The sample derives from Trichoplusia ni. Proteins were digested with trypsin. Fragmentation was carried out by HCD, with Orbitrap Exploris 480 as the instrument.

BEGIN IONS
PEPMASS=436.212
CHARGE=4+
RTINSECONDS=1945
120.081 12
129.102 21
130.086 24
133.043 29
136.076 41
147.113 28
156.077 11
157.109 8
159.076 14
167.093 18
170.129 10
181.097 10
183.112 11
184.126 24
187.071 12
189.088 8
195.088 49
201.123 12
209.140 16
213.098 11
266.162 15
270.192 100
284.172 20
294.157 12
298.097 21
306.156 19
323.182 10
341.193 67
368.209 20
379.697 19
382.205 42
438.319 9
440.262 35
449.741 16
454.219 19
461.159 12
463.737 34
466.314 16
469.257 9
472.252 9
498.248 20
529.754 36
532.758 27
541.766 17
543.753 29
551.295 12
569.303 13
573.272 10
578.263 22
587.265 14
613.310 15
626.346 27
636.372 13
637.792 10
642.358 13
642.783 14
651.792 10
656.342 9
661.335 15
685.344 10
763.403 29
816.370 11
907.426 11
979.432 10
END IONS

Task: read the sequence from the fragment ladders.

Precursor record: m/z 436.212 | charge 4+ | neutral mass 1740.819 Da.

We read the y series from the C-terminus, starting from water plus a proton (19.018):
y1 147.113: +128.095 = K
y2 284.172: +137.059 = H
y3 341.193: +57.021 = G
y4 440.262: +99.069 = V
y5 569.303: +129.041 = E
y6 656.342: +87.039 = S
y7 816.370: +160.028 = C(+57.02)
y8 979.432: +163.062 = Y
Going from the last y ion to the whole peptide (MH+): 762.39 = a gap of unknown composition

The b ladder begins at 1.007 (a proton) and is read from the N-terminus:
b2 270.192: +269.185 = a gap that could be L/I + R
b4 466.314: +196.122 = a gap that could be P + V
b5 626.346: +160.032 = C(+57.02)
b6 763.403: +137.057 = H

These steps get as far as {269.185}{196.122}C(cam)HYC(cam)SEVGHK, leaving the gaps open.

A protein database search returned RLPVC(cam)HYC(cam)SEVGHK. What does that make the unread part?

269.185: RL, 269.185 by calculation
196.122: PV, 196.121 by calculation
Its calculated mass is 1740.819 Da, and the precursor gives 1740.819.

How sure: secure, 99%
Assigned peaks:
| m/z | ion |
|---|---|
| 129.102 | y1-H2O |
| 130.086 | y1-NH3 |
| 133.043 | Imm-C(cam) |
| 136.076 | Imm-Y |
| 147.113 | y1 |
| 167.093 | int(GH-CO) |
| 184.126 | b3^2 |
| 195.088 | int(GH) |
| 266.162 | y2-H2O |
| 270.192 | b2 |
| 284.172 | y2 |
| 294.157 | int(VGH) |
| 298.097 | int(C(cam)H) |
| 323.182 | y3-H2O |
| 341.193 | y3 |
| 382.205 | b6^2 |
| 438.319 | a4 |
| 440.262 | y4 |
| 461.159 | int(C(cam)HY) |
| 463.737 | b7^2 |
| 466.314 | b4 |
| 543.753 | b8^2 |
| 551.295 | y5-H2O |
| 569.303 | y5 |
| 578.263 | b9-H2O^2 |
| 587.265 | b9^2 |
| 626.346 | b5 |
| 642.783 | b10-H2O^2 |
| 651.792 | b10^2 |
| 656.342 | y6 |
| 763.403 | b6 |
| 816.370 | y7 |
| 979.432 | y8 |